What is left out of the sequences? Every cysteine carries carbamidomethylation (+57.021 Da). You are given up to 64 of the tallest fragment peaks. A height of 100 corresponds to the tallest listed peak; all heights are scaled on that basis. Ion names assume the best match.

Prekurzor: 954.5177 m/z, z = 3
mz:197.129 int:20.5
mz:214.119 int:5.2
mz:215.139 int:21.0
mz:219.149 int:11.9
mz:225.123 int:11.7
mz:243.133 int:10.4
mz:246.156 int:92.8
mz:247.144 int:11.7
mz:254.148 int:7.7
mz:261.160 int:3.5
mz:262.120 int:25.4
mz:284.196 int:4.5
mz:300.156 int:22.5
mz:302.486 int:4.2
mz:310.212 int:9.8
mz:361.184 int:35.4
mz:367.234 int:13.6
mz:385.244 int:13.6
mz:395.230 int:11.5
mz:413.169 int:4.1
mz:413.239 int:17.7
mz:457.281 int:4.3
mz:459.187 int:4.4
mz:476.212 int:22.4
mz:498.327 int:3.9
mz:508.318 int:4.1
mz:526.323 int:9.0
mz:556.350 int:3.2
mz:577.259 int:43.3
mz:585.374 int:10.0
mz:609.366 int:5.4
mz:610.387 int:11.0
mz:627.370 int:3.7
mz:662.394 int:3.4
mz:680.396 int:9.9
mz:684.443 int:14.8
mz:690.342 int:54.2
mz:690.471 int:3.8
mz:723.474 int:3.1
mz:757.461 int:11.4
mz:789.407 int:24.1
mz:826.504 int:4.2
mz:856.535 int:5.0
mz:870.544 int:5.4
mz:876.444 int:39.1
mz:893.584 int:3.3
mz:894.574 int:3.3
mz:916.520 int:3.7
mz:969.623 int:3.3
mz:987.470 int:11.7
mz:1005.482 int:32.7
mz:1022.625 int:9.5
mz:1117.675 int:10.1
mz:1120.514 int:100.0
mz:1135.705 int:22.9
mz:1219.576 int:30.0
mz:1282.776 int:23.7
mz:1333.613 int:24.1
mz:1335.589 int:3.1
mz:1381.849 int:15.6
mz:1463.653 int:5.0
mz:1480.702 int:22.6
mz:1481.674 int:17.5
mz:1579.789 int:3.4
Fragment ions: y2 +AR (246.16), y3 +D (361.18), y4 +D (476.21), y5 +T (577.26), y6 +L (690.34), y7 +V (789.41), y8 +S (876.44), y9 +E (1005.48), y10 +D (1120.51), y11 +V (1219.58), y12 +N (1333.61), y13 +F (1480.70), b2 +EL (243.13), b3 +G (300.16), b4 +L (413.24), b5 +L (526.32), b6 +T (627.37), b8 +AK (826.50), b10 +PV (1022.63), b11 +I (1135.71), b12 +F (1282.78), b13 +V (1381.85), y4-NH3 (459.19), y9-H2O (987.47), y13-NH3 (1463.65), b2-H2O (225.12), b4-H2O (395.23), b5-H2O (508.32), b6-H2O (609.37), b7-H2O (680.40), a2 (215.14), a4 (385.24), a5 (498.33), PV internal (197.13), NV internal (214.12), FV-CO internal (219.15), FV internal (247.14), IF internal (261.16), FN internal (262.12), LGL internal (284.20), PVI internal (310.21), PVIF internal (457.28), PVIFV internal (556.35)
Matches: {"ELGLLTAKPVIFVFNVDESVLTDDAR": 0.99}
PTMs: none | Formula: C130H209N31O41 | Precursor error: +3.2 ppm | Residues whose order the peaks leave open: E1-L2, A7-K8, P9-V10, A25-R26

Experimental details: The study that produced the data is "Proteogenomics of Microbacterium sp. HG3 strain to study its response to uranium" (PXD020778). The sample under study is from Microbacterium sp. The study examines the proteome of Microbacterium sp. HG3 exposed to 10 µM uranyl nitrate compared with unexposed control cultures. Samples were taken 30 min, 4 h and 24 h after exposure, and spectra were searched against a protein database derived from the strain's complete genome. The sample: strain: HG3. The digest was prepared with trypsin. The experiment used Q Exactive HF as its mass spectrometer.